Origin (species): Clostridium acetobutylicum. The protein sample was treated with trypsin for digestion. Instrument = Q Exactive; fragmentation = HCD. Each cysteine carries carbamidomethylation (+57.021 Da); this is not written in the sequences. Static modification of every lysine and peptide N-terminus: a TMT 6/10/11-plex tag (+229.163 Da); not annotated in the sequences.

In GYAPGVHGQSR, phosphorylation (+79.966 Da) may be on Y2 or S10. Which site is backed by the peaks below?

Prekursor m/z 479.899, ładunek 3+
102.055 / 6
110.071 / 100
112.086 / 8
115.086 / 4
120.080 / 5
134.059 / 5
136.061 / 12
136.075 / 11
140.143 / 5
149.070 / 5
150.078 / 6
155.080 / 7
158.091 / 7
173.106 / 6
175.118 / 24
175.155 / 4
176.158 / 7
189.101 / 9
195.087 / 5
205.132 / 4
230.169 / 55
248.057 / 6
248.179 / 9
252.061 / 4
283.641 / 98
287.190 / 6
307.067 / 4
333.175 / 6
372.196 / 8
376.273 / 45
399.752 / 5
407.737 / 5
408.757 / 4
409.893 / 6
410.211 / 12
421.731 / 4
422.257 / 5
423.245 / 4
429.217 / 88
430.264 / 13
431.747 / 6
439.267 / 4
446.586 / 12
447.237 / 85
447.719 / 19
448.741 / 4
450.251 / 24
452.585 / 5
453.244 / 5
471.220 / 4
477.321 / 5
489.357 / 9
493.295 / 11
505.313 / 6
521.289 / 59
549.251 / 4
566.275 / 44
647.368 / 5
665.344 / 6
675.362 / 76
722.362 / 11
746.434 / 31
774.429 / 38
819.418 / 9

b3 at 521.289, b5 at 675.362 and b6 at 774.429 can be explained by S10 but not by Y2. S10 bears the modification, and the peptide is GYAPGVHGQS[Phospho]R.

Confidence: 99%
Assigned peaks:
- imm(H), 110.071
- imm(R-NH3), 112.086
- imm(Y), 136.075
- internal PG, 155.080
- y1-NH3, 158.091
- y1, 175.118
- internal HG, 195.087
- whole tag, 230.169
- y5-H3PO4++, 283.641
- b1, 287.190
- y6-H3PO4++, 333.175
- y3-H3PO4, 372.196
- y8-H3PO4++, 410.211
- a2, 422.257
- y4-H3PO4, 429.217
- precursor-H3PO4+++, 447.237
- b2, 450.251
- a3, 493.295
- b3, 521.289
- y5-H3PO4, 566.275
- a5, 647.368
- y6-H3PO4, 665.344
- b5, 675.362
- y7-H3PO4, 722.362
- a6, 746.434
- b6, 774.429
- y8-H3PO4, 819.418